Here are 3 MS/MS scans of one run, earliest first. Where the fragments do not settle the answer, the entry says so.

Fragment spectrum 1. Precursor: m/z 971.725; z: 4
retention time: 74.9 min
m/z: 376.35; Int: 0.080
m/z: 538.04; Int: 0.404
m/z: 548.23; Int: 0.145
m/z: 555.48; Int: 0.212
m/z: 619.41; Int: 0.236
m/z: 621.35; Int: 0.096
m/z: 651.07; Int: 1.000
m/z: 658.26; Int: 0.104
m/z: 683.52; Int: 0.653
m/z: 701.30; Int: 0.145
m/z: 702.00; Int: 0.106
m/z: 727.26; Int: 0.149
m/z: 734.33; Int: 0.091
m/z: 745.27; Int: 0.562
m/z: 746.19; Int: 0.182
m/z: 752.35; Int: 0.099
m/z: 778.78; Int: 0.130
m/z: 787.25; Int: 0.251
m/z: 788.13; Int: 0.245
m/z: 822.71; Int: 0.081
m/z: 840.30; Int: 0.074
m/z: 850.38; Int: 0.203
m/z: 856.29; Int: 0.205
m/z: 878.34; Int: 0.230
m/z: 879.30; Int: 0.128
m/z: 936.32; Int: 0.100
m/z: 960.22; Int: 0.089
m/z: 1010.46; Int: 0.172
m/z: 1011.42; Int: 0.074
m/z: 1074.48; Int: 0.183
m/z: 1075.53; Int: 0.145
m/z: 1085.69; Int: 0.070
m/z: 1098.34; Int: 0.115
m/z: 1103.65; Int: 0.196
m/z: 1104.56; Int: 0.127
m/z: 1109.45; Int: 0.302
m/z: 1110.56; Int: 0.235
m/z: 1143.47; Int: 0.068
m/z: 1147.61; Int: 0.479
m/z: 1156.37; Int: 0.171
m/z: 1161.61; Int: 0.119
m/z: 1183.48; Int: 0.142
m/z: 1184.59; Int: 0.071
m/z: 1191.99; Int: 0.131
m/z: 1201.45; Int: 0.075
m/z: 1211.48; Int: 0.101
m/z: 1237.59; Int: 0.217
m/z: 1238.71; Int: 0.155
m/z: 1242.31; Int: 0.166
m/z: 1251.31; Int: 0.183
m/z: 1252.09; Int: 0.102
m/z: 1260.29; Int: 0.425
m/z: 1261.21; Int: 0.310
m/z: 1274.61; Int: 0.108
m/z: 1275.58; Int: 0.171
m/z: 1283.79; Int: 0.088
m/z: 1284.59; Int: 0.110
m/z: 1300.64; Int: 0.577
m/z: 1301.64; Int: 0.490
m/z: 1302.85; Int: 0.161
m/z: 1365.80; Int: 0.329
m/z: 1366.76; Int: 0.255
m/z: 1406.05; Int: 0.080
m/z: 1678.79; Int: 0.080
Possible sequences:
1) [+229.1629]-VEEASPPAVQQPTDPAS[+79.9663]PTVATTPEPVGSDAGDK[+229.1629] | probable
2) [+229.1629]-VEEASPPAVQQPTDPASPT[+79.9663]VATTPEPVGSDAGDK[+229.1629] | unlikely
Too few site-determining ions to place the modification firmly.
Share of listed intensity explained: 71% | Organism: Homo sapiens | Order not shown by the fragments: V1-A4, P6-A8, T13-D14, P15-S17, P18-V20, P24-E25, P26-V27, G28-S29, G32-D33
Ion assignments, taking the likeliest candidate:
m/z: 376.35; Int: 0.080 = y(1)
m/z: 538.04; Int: 0.404 = y(9)++
m/z: 548.23; Int: 0.145 = y(3)
m/z: 555.48; Int: 0.212 = b(9)++
m/z: 619.41; Int: 0.236 = y(4)
m/z: 621.35; Int: 0.096 = ?
m/z: 651.07; Int: 1.000 = y(11)++
m/z: 658.26; Int: 0.104 = b(4)
m/z: 683.52; Int: 0.653 = b(11)++
m/z: 701.30; Int: 0.145 = y(12)++
m/z: 702.00; Int: 0.106 = ?
m/z: 727.26; Int: 0.149 = b(5)-H2O
m/z: 734.33; Int: 0.091 = y(5)
m/z: 745.27; Int: 0.562 = b(5)
m/z: 746.19; Int: 0.182 = b(5) M+1
m/z: 752.35; Int: 0.099 = ?
m/z: 778.78; Int: 0.130 = ?
m/z: 787.25; Int: 0.251 = y(14)++
m/z: 788.13; Int: 0.245 = ?
m/z: 822.71; Int: 0.081 = ?
m/z: 840.30; Int: 0.074 = ?
m/z: 850.38; Int: 0.203 = ?
m/z: 856.29; Int: 0.205 = ?
m/z: 878.34; Int: 0.230 = y(7)
m/z: 879.30; Int: 0.128 = y(7) M+1
m/z: 936.32; Int: 0.100 = y(17)++
m/z: 960.22; Int: 0.089 = ?
m/z: 1010.46; Int: 0.172 = b(8)
m/z: 1011.42; Int: 0.074 = b(8) M+1
m/z: 1074.48; Int: 0.183 = y(9)
m/z: 1075.53; Int: 0.145 = y(9) M+1
m/z: 1085.69; Int: 0.070 = ?
m/z: 1098.34; Int: 0.115 = ?
m/z: 1103.65; Int: 0.196 = y(20)++
m/z: 1104.56; Int: 0.127 = ?
m/z: 1109.45; Int: 0.302 = b(9)
m/z: 1110.56; Int: 0.235 = b(9) M+1
m/z: 1143.47; Int: 0.068 = ?
m/z: 1147.61; Int: 0.479 = ?
m/z: 1156.37; Int: 0.171 = b(20)++
m/z: 1161.61; Int: 0.119 = ?
m/z: 1183.48; Int: 0.142 = ?
m/z: 1184.59; Int: 0.071 = ?
m/z: 1191.99; Int: 0.131 = b(21)++
m/z: 1201.45; Int: 0.075 = ?
m/z: 1211.48; Int: 0.101 = y(22)++
m/z: 1237.59; Int: 0.217 = b(10)
m/z: 1238.71; Int: 0.155 = b(10) M+1
m/z: 1242.31; Int: 0.166 = b(22)++
m/z: 1251.31; Int: 0.183 = ?
m/z: 1252.09; Int: 0.102 = ?
m/z: 1260.29; Int: 0.425 = y(23)++
m/z: 1261.21; Int: 0.310 = ?
m/z: 1274.61; Int: 0.108 = ?
m/z: 1275.58; Int: 0.171 = ?
m/z: 1283.79; Int: 0.088 = b(23)-H2O++
m/z: 1284.59; Int: 0.110 = ?
m/z: 1300.64; Int: 0.577 = y(11)
m/z: 1301.64; Int: 0.490 = y(11) M+1
m/z: 1302.85; Int: 0.161 = ?
m/z: 1365.80; Int: 0.329 = b(11)
m/z: 1366.76; Int: 0.255 = b(11) M+1
m/z: 1406.05; Int: 0.080 = b(25)++
m/z: 1678.79; Int: 0.080 = b(14)

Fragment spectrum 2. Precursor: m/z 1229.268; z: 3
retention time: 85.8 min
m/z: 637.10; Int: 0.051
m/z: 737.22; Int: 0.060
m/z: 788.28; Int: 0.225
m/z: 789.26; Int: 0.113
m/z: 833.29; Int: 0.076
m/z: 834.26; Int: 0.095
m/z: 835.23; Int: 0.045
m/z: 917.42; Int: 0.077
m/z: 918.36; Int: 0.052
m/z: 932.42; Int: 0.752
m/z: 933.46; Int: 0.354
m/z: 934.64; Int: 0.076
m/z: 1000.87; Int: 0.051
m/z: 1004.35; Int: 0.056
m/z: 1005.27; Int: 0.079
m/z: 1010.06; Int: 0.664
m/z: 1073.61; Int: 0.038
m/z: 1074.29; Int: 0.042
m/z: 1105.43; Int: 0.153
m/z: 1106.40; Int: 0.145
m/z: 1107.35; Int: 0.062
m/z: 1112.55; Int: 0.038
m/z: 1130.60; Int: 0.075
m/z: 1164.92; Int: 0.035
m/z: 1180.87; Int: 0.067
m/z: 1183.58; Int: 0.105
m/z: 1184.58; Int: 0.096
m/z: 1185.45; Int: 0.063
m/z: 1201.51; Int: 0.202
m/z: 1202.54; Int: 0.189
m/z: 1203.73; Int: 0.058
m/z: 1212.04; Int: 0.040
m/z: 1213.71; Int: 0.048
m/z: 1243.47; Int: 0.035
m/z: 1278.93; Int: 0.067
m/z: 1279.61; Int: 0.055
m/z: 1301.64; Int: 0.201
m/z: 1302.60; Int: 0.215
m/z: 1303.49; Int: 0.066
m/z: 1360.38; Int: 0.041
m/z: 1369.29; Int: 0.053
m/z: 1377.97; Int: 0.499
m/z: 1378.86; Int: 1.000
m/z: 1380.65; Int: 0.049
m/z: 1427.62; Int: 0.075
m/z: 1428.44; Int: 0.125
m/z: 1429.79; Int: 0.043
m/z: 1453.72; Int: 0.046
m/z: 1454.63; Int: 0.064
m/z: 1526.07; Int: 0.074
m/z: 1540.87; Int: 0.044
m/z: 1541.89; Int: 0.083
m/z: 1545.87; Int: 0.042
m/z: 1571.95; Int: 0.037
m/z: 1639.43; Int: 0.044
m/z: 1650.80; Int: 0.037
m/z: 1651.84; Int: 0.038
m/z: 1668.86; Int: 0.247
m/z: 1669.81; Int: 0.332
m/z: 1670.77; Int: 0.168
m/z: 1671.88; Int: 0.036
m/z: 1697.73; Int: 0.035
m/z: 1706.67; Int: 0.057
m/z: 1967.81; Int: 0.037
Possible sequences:
1) [+229.1629]-T[+79.9663]PEPVVPTAPELQPSTSTDQPVTSEPTSQVTR | probable
Share of listed intensity explained: 44% | Organism: Homo sapiens | Order not shown by the fragments: T1-E3, P4-V5, P7-T8, P10-E11, P14-D19, P21-V22, S24-E25, P26-R32
Ion assignments:
m/z: 637.10; Int: 0.051 = b(3)
m/z: 737.22; Int: 0.060 = ?
m/z: 788.28; Int: 0.225 = y(7)
m/z: 789.26; Int: 0.113 = y(7) M+1
m/z: 833.29; Int: 0.076 = b(5)
m/z: 834.26; Int: 0.095 = ?
m/z: 835.23; Int: 0.045 = ?
m/z: 917.42; Int: 0.077 = ?
m/z: 918.36; Int: 0.052 = ?
m/z: 932.42; Int: 0.752 = b(6)
m/z: 933.46; Int: 0.354 = b(6) M+1
m/z: 934.64; Int: 0.076 = ?
m/z: 1000.87; Int: 0.051 = ?
m/z: 1004.35; Int: 0.056 = y(9)
m/z: 1005.27; Int: 0.079 = ?
m/z: 1010.06; Int: 0.664 = ?
m/z: 1073.61; Int: 0.038 = y(20)++
m/z: 1074.29; Int: 0.042 = ?
m/z: 1105.43; Int: 0.153 = y(10)
m/z: 1106.40; Int: 0.145 = ?
m/z: 1107.35; Int: 0.062 = ?
m/z: 1112.55; Int: 0.038 = b(8)-H2O
m/z: 1130.60; Int: 0.075 = b(8)
m/z: 1164.92; Int: 0.035 = ?
m/z: 1180.87; Int: 0.067 = ?
m/z: 1183.58; Int: 0.105 = b(9)-H2O
m/z: 1184.58; Int: 0.096 = b(9)-H2O M+1
m/z: 1185.45; Int: 0.063 = ?
m/z: 1201.51; Int: 0.202 = b(9)
m/z: 1202.54; Int: 0.189 = b(9) M+1
m/z: 1203.73; Int: 0.058 = ?
m/z: 1212.04; Int: 0.040 = ?
m/z: 1213.71; Int: 0.048 = ?
m/z: 1243.47; Int: 0.035 = ?
m/z: 1278.93; Int: 0.067 = ?
m/z: 1279.61; Int: 0.055 = ?
m/z: 1301.64; Int: 0.201 = y(12)
m/z: 1302.60; Int: 0.215 = ?
m/z: 1303.49; Int: 0.066 = ?
m/z: 1360.38; Int: 0.041 = ?
m/z: 1369.29; Int: 0.053 = ?
m/z: 1377.97; Int: 0.499 = y(26)++
m/z: 1378.86; Int: 1.000 = ?
m/z: 1380.65; Int: 0.049 = ?
m/z: 1427.62; Int: 0.075 = b(11)
m/z: 1428.44; Int: 0.125 = ?
m/z: 1429.79; Int: 0.043 = y(13)
m/z: 1453.72; Int: 0.046 = ?
m/z: 1454.63; Int: 0.064 = ?
m/z: 1526.07; Int: 0.074 = ?
m/z: 1540.87; Int: 0.044 = ?
m/z: 1541.89; Int: 0.083 = ?
m/z: 1545.87; Int: 0.042 = ?
m/z: 1571.95; Int: 0.037 = ?
m/z: 1639.43; Int: 0.044 = ?
m/z: 1650.80; Int: 0.037 = b(13)-H2O
m/z: 1651.84; Int: 0.038 = ?
m/z: 1668.86; Int: 0.247 = b(13)
m/z: 1669.81; Int: 0.332 = ?
m/z: 1670.77; Int: 0.168 = ?
m/z: 1671.88; Int: 0.036 = ?
m/z: 1697.73; Int: 0.035 = ?
m/z: 1706.67; Int: 0.057 = ?
m/z: 1967.81; Int: 0.037 = ?

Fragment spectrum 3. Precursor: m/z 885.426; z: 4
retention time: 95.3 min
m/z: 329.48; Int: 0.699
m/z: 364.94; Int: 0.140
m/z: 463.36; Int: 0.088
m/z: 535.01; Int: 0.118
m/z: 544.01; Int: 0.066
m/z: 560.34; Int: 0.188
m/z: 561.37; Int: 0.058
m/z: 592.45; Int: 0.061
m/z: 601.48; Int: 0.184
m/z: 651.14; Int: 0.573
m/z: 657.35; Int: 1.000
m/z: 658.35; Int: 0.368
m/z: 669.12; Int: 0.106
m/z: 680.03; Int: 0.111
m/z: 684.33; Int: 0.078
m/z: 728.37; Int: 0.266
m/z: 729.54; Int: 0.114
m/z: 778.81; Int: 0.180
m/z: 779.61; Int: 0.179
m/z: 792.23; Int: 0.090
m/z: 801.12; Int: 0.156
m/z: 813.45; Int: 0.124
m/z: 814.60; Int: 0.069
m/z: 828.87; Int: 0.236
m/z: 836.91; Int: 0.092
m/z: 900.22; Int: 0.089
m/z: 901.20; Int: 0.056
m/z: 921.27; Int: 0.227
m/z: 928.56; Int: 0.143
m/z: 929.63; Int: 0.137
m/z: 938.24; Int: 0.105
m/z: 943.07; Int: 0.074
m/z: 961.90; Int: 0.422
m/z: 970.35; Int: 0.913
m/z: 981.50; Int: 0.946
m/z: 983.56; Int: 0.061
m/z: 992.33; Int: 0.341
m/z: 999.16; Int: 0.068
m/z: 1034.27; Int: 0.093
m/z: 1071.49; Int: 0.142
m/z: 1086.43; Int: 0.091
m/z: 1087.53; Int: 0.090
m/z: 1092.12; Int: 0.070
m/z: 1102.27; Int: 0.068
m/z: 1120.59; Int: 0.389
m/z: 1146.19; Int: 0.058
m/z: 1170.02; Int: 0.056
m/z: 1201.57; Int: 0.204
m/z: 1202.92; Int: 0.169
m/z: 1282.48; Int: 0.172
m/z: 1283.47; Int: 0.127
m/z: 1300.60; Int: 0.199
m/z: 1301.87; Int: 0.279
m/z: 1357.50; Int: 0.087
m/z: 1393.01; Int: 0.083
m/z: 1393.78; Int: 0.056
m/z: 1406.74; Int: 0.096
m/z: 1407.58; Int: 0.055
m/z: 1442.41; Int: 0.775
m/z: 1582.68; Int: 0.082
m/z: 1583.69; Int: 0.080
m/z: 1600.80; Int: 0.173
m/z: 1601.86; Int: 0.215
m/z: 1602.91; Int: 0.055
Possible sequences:
1) [+229.1629]-LIDLEDSADVGDQPGEVGYSGS[+79.9663]PAEAPPSK[+229.1629] | likely
2) [+229.1629]-LIDLEDSADVGDQPGEVGYS[+79.9663]GSPAEAPPSK[+229.1629] | unlikely
Too few site-determining ions to place the modification firmly.
Organism: Homo sapiens
Ion assignments, taking the likeliest candidate:
m/z: 329.48; Int: 0.699 = y(4)++
m/z: 364.94; Int: 0.140 = y(5)++
m/z: 463.36; Int: 0.088 = y(2)
m/z: 535.01; Int: 0.118 = ?
m/z: 544.01; Int: 0.066 = ?
m/z: 560.34; Int: 0.188 = y(3)
m/z: 561.37; Int: 0.058 = y(3) M+1
m/z: 592.45; Int: 0.061 = ?
m/z: 601.48; Int: 0.184 = b(9)++
m/z: 651.14; Int: 0.573 = ?
m/z: 657.35; Int: 1.000 = y(4)
m/z: 658.35; Int: 0.368 = y(4) M+1
m/z: 669.12; Int: 0.106 = ?
m/z: 680.03; Int: 0.111 = ?
m/z: 684.33; Int: 0.078 = b(4)
m/z: 728.37; Int: 0.266 = y(5)
m/z: 729.54; Int: 0.114 = y(5) M+1
m/z: 778.81; Int: 0.180 = y(13)++
m/z: 779.61; Int: 0.179 = ?
m/z: 792.23; Int: 0.090 = ?
m/z: 801.12; Int: 0.156 = ?
m/z: 813.45; Int: 0.124 = b(5)
m/z: 814.60; Int: 0.069 = b(5) M+1
m/z: 828.87; Int: 0.236 = ?
m/z: 836.91; Int: 0.092 = ?
m/z: 900.22; Int: 0.089 = ?
m/z: 901.20; Int: 0.056 = ?
m/z: 921.27; Int: 0.227 = y(16)++ or y(17)-H3PO4++
m/z: 928.56; Int: 0.143 = y(7) or b(6)
m/z: 929.63; Int: 0.137 = ?
m/z: 938.24; Int: 0.105 = ?
m/z: 943.07; Int: 0.074 = ?
m/z: 961.90; Int: 0.422 = ?
m/z: 970.35; Int: 0.913 = y(17)++
m/z: 981.50; Int: 0.946 = ?
m/z: 983.56; Int: 0.061 = ?
m/z: 992.33; Int: 0.341 = b(17)++
m/z: 999.16; Int: 0.068 = ?
m/z: 1034.27; Int: 0.093 = y(18)++
m/z: 1071.49; Int: 0.142 = ?
m/z: 1086.43; Int: 0.091 = b(8)
m/z: 1087.53; Int: 0.090 = ?
m/z: 1092.12; Int: 0.070 = ?
m/z: 1102.27; Int: 0.068 = b(19)++
m/z: 1120.59; Int: 0.389 = ?
m/z: 1146.19; Int: 0.058 = ?
m/z: 1170.02; Int: 0.056 = y(21)++
m/z: 1201.57; Int: 0.204 = b(9)
m/z: 1202.92; Int: 0.169 = ?
m/z: 1282.48; Int: 0.172 = ?
m/z: 1283.47; Int: 0.127 = ?
m/z: 1300.60; Int: 0.199 = b(10)
m/z: 1301.87; Int: 0.279 = ?
m/z: 1357.50; Int: 0.087 = ?
m/z: 1393.01; Int: 0.083 = ?
m/z: 1393.78; Int: 0.056 = ?
m/z: 1406.74; Int: 0.096 = ?
m/z: 1407.58; Int: 0.055 = ?
m/z: 1442.41; Int: 0.775 = ?
m/z: 1582.68; Int: 0.082 = b(29)++ or b(13)-H2O
m/z: 1583.69; Int: 0.080 = ?
m/z: 1600.80; Int: 0.173 = b(13)
m/z: 1601.86; Int: 0.215 = ?
m/z: 1602.91; Int: 0.055 = ?

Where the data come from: The sample originates from Homo sapiens. Sample details: strain: HEK293T; material: cells; extract: phosphopeptide enrichment (Fe-NTA); fraction: 4. Proteins were digested with trypsin. Which instrument and fragmentation? Orbitrap Fusion Lumos and CID. MS2 resolution: low (0.5 m/z tolerance).